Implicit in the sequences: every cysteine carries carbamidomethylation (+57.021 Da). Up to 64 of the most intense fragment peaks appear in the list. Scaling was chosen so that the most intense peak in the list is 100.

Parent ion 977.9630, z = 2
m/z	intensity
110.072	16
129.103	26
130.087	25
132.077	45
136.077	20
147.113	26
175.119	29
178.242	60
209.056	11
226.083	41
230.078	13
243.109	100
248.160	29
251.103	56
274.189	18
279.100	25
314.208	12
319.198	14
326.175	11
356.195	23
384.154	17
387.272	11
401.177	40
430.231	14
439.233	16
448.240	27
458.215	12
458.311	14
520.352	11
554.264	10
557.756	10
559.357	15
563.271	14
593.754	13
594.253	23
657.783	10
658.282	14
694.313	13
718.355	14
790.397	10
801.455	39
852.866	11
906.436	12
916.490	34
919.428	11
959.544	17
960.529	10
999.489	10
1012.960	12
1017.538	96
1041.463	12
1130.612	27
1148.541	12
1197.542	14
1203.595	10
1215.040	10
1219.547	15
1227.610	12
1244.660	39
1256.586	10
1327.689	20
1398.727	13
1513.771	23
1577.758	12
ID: DYVDAM(ox)NLTDNQTAIVR, 99%
Modified residues: oxidation on M6
Elemental formula: C81H131N23O31S
Calculated monoisotopic mass: 1953.9102 Da
Mass error: +0.6 ppm
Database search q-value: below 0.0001
Measured neutral mass: 1953.911 Da
Stretches of unproven order: D1-Y2, D4-M6, N11-Q12
What each peak is: y9 (1017.538), a2 (251.103), y7 (801.455), y11 (1244.660), y8 (916.490), y1 (175.119), y10 (1130.612), b2 (279.100), y14-CH4SO (1513.771), imm Y (136.077), y2 (274.189), y5 (559.357), y4 (458.311), y14 (1577.758), y3 (387.272)

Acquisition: organism=Moorella thermoacetica ATCC 39073. Sample details: strain: ATCC 39073. The protein sample was treated with trypsin for digestion. How were the spectra acquired? On Orbitrap Fusion Lumos, using HCD.